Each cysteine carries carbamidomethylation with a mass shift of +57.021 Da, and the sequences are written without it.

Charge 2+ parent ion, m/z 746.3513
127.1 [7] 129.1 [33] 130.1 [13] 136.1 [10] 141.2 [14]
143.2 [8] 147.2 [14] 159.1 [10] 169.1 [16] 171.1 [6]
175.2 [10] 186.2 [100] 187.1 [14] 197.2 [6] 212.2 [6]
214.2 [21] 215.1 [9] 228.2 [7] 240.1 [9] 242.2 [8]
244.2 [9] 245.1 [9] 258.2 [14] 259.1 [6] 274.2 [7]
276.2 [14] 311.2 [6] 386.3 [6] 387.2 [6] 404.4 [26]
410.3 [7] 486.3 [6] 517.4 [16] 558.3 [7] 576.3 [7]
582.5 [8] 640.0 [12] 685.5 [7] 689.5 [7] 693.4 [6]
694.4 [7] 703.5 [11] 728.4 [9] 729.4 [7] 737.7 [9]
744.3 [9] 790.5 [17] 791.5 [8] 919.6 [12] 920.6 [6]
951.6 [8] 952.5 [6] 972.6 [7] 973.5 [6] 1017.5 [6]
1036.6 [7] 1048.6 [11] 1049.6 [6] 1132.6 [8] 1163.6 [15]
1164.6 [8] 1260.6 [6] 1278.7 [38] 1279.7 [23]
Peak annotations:
y1 +K 147.2
y2 +E 276.2
y3 +K 404.4
y4 +I 517.4
y5 +W 703.5
y6 +S 790.5
y7 +E 919.6
y8 +E 1048.6
y9 +D 1163.6
y9++ 582.5
y10 +D 1278.7
y10++ 640.0
y11++ +V 689.5
b2 +NV 214.2
y1-H2O 129.1
y2-H2O 258.2
y3-H2O 386.3
y5-H2O 685.5
y10-H2O 1260.6
b2-NH3 197.2
b3-H2O 311.2
a2 186.2
prec-H2O++ 737.7
imm. W 159.1
y6 isotope 791.5
y7 isotope 920.6
y8 isotope 1049.6
y9 isotope 1164.6
y10 isotope 1279.7
Likeliest peptide: NVDDEESWIKEK (99%)
Molecular formula: C64H98N16O25
Error: -0.6 ppm
Bond coverage: 11 of 11
From protein: Spectrin alpha chain (A0A913XIN2)
Position in protein: 1718-1729
Species: Exaiptasia diaphana
Precursor neutral mass: 1490.688 Da

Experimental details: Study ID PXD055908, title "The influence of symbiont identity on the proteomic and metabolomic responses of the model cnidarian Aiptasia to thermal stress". Taxonomy: Exaiptasia diaphana. Experimental condition: material: host tissue fraction (symbionts removed). For digestion, trypsin was used. MS2 spectra: HCD, acquired on Orbitrap Fusion Lumos. The fragment scans are low resolution (about ±0.5 m/z).